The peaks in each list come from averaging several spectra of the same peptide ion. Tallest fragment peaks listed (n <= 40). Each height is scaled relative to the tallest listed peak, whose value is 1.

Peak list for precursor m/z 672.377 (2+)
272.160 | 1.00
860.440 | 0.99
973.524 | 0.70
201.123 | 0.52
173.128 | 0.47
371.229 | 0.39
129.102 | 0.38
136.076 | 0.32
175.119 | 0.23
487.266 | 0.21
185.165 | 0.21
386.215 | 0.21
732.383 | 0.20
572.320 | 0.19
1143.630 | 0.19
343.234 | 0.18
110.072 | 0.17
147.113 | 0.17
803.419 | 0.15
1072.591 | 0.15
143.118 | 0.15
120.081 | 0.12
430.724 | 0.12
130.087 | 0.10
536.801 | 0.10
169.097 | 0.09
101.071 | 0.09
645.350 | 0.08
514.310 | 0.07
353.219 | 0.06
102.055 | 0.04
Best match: SIAVIGASMKPNR
Estimated probability: 99%
Modifications: none; Chemical formula: C57H102N18O17S; Calculated monoisotopic mass: 1342.7391 Da; Bonds covered: 10 of 12; Order not fixed by the main ion series: S1-I2, P11-N12
Annotation:
272.160 | 1.00 "b3"
860.440 | 0.99 "y8"
973.524 | 0.70 "y9"
201.123 | 0.52 "b2"
173.128 | 0.47 "a2"
371.229 | 0.39 "b4"
129.102 | 0.38 "?"
136.076 | 0.32 "?"
175.119 | 0.23 "y1"
487.266 | 0.21 "y9^2+"
185.165 | 0.21 "?"
386.215 | 0.21 "y3"
732.383 | 0.20 "y6"
572.320 | 0.19 "y11^2+"
1143.630 | 0.19 "y11"
343.234 | 0.18 "a4"
110.072 | 0.17 "?"
147.113 | 0.17 "?"
803.419 | 0.15 "y7"
1072.591 | 0.15 "y10"
143.118 | 0.15 "?"
120.081 | 0.12 "?"
430.724 | 0.12 "y8^2+"
130.087 | 0.10 "?"
536.801 | 0.10 "y10^2+"
169.097 | 0.09 "?"
101.071 | 0.09 "?"
645.350 | 0.08 "y5"
514.310 | 0.07 "y4"
353.219 | 0.06 "b4-18"
102.055 | 0.04 "?"

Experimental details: Sample species: Escherichia coli. Peptides were fragmented with HCD.